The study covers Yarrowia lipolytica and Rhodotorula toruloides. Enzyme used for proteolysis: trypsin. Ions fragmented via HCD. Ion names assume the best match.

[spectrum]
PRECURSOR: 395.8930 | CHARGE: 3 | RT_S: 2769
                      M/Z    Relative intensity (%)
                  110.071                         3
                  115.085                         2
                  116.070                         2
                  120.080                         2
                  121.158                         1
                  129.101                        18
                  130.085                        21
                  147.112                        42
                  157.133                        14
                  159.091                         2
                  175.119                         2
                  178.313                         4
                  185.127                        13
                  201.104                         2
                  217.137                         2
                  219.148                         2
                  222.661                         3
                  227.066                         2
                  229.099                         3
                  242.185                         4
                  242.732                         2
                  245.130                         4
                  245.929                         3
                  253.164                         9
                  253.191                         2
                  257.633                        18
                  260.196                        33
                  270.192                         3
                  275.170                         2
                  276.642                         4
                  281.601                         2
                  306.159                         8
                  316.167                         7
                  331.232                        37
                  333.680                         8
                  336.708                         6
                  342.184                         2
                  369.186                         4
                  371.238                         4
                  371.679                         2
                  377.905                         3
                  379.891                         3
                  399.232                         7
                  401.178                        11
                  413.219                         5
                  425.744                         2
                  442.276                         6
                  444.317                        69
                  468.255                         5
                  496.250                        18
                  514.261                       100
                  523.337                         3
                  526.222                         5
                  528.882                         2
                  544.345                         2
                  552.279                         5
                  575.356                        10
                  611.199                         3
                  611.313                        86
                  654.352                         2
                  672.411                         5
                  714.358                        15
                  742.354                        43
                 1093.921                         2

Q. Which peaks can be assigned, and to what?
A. y1 (147.112) | y2 (260.196) | y3 (331.232) | y4 (444.317) | y4 2+ (222.661) | y5 (575.356) | y6 (672.411) | y6 2+ (336.708) | b2 (270.192) | b3 (399.232) | b4 (514.261) | b4 2+ (257.633) | b5 (611.313) | b5 2+ (306.159) | b6 (742.354) | b6 2+ (371.679) | y1-H2O (129.101) | y1-NH3 (130.085) | y2-H2O (242.185) | b2-NH3 (253.164) | b4-H2O (496.250) | a3 (371.238) | a6 (714.358) | int LA-CO (157.133) | int LA (185.127) | int PM-CO (201.104) | int ML-CO (217.137) | int PM (229.099) | int ML (245.130) | int MLA (316.167) | int PML (342.184) | int RED (401.178) | int PMLA (413.219)

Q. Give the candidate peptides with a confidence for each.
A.
1. IREDPMLAIK (prob. 0.99)

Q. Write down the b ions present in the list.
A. b2, b3, b4, b5 and b6.

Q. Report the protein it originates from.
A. RHTO0S08e08636g1_1 (RHTO0S_08e08636g, A0A061B7V2, Rhodotorula toruloides), residues 137 to 146 (shared; other genes: 3).

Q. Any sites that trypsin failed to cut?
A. 1, after R2.